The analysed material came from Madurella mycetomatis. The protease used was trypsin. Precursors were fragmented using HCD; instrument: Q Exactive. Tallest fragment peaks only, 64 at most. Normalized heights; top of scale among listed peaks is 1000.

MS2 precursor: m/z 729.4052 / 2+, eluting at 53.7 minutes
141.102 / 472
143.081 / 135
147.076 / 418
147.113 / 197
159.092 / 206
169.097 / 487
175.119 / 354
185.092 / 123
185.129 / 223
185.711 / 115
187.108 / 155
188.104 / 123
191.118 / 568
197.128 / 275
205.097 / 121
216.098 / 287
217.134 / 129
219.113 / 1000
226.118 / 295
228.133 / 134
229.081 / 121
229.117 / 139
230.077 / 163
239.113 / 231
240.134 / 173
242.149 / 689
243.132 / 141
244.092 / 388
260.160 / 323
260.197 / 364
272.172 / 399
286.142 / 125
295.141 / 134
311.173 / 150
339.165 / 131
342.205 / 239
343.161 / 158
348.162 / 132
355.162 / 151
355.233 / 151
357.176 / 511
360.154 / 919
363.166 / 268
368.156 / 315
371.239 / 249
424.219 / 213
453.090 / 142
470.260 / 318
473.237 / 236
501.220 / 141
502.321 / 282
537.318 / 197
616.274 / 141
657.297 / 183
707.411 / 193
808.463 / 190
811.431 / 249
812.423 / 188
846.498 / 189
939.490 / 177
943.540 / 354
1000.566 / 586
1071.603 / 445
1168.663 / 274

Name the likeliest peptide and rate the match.
FAAPAGPGTSVLELK
Certainty: very high, 99%

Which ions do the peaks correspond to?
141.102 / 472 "n/a"
143.081 / 135 "n/a"
147.076 / 418 "n/a"
147.113 / 197 "y1"
159.092 / 206 "n/a"
169.097 / 487 "n/a"
175.119 / 354 "n/a"
185.092 / 123 "n/a"
185.129 / 223 "n/a"
185.711 / 115 "n/a"
187.108 / 155 "n/a"
188.104 / 123 "n/a"
191.118 / 568 "a2"
197.128 / 275 "n/a"
205.097 / 121 "n/a"
216.098 / 287 "n/a"
217.134 / 129 "n/a"
219.113 / 1000 "b2"
226.118 / 295 "internal-PAG"
228.133 / 134 "n/a"
229.081 / 121 "n/a"
229.117 / 139 "n/a"
230.077 / 163 "n/a"
239.113 / 231 "n/a"
240.134 / 173 "internal-AAP"
242.149 / 689 "n/a"
243.132 / 141 "n/a"
244.092 / 388 "n/a"
260.160 / 323 "n/a"
260.197 / 364 "y2"
272.172 / 399 "n/a"
286.142 / 125 "n/a"
295.141 / 134 "n/a"
311.173 / 150 "internal-AAPA"
339.165 / 131 "n/a"
342.205 / 239 "internal-VLE"
343.161 / 158 "internal-PGTS"
348.162 / 132 "n/a"
355.162 / 151 "n/a"
355.233 / 151 "n/a"
357.176 / 511 "n/a"
360.154 / 919 "n/a"
363.166 / 268 "n/a"
368.156 / 315 "n/a"
371.239 / 249 "n/a"
424.219 / 213 "n/a"
453.090 / 142 "n/a"
470.260 / 318 "n/a"
473.237 / 236 "n/a"
501.220 / 141 "n/a"
502.321 / 282 "y4"
537.318 / 197 "n/a"
616.274 / 141 "n/a"
657.297 / 183 "n/a"
707.411 / 193 "n/a"
808.463 / 190 "n/a"
811.431 / 249 "n/a"
812.423 / 188 "n/a"
846.498 / 189 "y8"
939.490 / 177 "n/a"
943.540 / 354 "y9"
1000.566 / 586 "y10"
1071.603 / 445 "y11"
1168.663 / 274 "y12"

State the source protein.
Ubiquitin-like domain-containing protein (MMYC01_201387, A0A175WE98), residues 102 to 116.